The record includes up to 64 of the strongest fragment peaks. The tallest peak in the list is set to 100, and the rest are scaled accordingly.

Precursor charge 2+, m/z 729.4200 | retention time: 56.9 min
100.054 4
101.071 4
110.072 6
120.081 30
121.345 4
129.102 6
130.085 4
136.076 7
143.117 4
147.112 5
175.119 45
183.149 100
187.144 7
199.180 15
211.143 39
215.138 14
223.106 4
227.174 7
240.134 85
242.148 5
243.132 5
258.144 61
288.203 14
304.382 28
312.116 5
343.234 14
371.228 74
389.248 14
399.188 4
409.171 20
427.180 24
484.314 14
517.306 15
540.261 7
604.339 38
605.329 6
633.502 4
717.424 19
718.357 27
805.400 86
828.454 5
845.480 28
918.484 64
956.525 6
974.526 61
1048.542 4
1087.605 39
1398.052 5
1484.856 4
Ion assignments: 101.071 = imm(Q) | 175.119 = y1 | 187.144 = TL-CO internal | 199.180 = LL-CO internal | 215.138 = TL internal | 227.174 = LL internal | 240.134 = b2-H2O | 242.148 = QL internal | 243.132 = IE internal | 258.144 = b2 | 288.203 = y2 | 343.234 = a3 | 371.228 = b3 | 389.248 = y3 | 484.314 = b4 | 517.306 = y4 | 604.339 = y5 | 717.424 = y6 | 828.454 = y7-NH3 | 845.480 = y7 | 956.525 = y8-H2O | 974.526 = y8 | 1087.605 = y9
Assignment: [Carbamyl]-TLLIEQLSQTLR - strong
PTMs: carbamylation on the N-terminus
Monoisotopic mass: 1456.8249 Da
Mass error: +0.3 ppm
Cleavages seen: 10 of 11
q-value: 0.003
Neutral mass: 1456.825 Da

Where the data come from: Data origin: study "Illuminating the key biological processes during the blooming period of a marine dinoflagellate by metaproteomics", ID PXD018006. The sample derives from Prorocentrum donghaiense. Experimental condition: material: cells (field phytoplankton); setting: coastal sea, dinoflagellate bloom area; extract: tryptic peptides, high-pH reversed-phase fraction. The digestion used trypsin. The instrument was Q Exactive HF, and the fragmentation method was HCD.